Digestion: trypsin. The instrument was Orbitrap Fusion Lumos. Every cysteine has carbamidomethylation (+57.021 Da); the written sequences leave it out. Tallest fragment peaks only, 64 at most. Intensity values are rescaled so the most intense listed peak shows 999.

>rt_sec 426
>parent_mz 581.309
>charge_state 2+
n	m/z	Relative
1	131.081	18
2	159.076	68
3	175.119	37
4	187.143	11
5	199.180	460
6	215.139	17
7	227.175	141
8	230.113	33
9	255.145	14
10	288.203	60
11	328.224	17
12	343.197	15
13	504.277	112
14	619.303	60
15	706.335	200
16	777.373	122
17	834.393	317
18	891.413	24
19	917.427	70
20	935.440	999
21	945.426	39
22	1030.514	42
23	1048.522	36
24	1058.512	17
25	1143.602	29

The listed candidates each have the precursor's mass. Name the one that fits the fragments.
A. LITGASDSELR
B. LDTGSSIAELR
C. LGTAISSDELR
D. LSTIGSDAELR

Answer: A
b and y ions that find a matching peak: 11 for A, 3 for B, 6 for C and 3 for D.

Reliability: 0.99
Explained peaks:
- y1, 175.119
- y2, 288.203
- y4, 504.277
- y5, 619.303
- y6, 706.335
- y7, 777.373
- y8, 834.393
- y9, 935.440
- y10, 1048.522
- b2, 227.175
- b3, 328.224
- y9-H2O, 917.427
- y10-H2O, 1030.514
- a2, 199.180
- internal TG-CO, 131.081
- internal TG, 159.076
- internal IT-CO, 187.143
- internal IT, 215.139
- internal TGA, 230.113
- internal ITGA, 343.197